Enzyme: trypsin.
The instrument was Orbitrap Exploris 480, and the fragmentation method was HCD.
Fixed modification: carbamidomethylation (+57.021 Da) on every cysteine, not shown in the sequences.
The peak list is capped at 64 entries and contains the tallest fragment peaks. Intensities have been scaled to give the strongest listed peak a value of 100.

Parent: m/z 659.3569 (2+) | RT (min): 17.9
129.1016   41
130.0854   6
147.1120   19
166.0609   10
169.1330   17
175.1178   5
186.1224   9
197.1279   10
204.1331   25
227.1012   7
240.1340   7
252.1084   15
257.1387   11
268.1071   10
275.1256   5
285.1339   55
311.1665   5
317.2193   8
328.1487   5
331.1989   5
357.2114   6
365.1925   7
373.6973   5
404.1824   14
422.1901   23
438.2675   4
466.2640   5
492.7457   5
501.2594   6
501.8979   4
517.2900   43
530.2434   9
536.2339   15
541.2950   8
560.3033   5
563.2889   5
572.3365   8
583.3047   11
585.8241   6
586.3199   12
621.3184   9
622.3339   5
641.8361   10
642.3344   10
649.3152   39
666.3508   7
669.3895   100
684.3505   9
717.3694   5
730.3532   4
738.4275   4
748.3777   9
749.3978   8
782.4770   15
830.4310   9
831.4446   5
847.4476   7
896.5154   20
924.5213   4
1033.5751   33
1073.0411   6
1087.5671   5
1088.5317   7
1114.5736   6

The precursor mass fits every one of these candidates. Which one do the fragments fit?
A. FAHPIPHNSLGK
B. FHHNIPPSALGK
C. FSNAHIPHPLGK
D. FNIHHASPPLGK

B, namely FHHNIPPSALGK. b and y ion matches: 6 for A, 15 for B, 6 for C and 8 for D.

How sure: 99%
Marked peaks:
y_1-H2O 129.1016
y_1-NH3 130.0854
y_1 147.1120
y_2-H2O 186.1224
y_2 204.1331
int HN 252.1084
a_2 257.1387
int HH 275.1256
b_2 285.1339
y_3 317.2193
int HNI 365.1925
b_3-H2O 404.1824
b_3 422.1901
int PPSAL 466.2640
y_10^2 517.2900
b_4 536.2339
y_6 572.3365
y_11^2 585.8241
a_5 621.3184
b_5 649.3152
y_7 669.3895
y_8 782.4770
y_9 896.5154
y_10 1033.5751
b_10 1114.5736